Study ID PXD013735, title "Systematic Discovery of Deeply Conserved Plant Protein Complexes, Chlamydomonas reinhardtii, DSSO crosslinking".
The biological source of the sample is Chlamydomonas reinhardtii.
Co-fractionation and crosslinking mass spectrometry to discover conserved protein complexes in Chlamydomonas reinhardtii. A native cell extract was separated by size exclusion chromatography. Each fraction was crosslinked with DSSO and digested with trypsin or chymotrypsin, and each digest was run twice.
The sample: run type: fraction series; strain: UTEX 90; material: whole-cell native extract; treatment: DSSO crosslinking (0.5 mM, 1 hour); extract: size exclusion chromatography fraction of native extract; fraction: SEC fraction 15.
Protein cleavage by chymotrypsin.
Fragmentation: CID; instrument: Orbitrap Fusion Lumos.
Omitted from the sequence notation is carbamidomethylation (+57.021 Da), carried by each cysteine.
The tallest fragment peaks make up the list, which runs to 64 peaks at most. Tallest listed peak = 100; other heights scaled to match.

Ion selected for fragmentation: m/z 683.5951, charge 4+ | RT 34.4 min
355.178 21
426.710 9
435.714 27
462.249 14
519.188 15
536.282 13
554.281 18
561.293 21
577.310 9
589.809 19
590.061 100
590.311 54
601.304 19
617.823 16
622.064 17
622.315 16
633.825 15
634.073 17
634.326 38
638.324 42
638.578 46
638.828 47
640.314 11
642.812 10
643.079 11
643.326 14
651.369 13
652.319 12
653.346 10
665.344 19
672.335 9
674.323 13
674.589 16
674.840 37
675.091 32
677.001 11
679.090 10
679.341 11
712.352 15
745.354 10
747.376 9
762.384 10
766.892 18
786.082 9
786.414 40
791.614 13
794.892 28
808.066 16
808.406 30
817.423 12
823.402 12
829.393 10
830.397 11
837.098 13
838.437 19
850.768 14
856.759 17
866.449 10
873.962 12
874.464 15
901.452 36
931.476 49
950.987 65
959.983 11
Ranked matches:
  AMTRDSSSGGSIRLITLDGTGAHHKY (confidence 90%)
Modified residues: none
Bond coverage: 9 of 25
Neutral mass: 2730.351 Da
Matched peaks: 426.710 = y8-H2O(2+); 435.714 = y8(2+); 679.090 = parent-H2O(4+); 679.341 = parent-NH3(4+); 712.352 = y6; 762.384 = b23(3+); 766.892 = b15(2+); 808.066 = b24(3+); 808.406 = b16-H2O(2+); 817.423 = b16(2+); 850.768 = b25(3+); 873.962 = b17(2+); 874.464 = b17(2+)+i; 931.476 = b18(2+); 950.987 = b19-H2O(2+); 959.983 = b19(2+)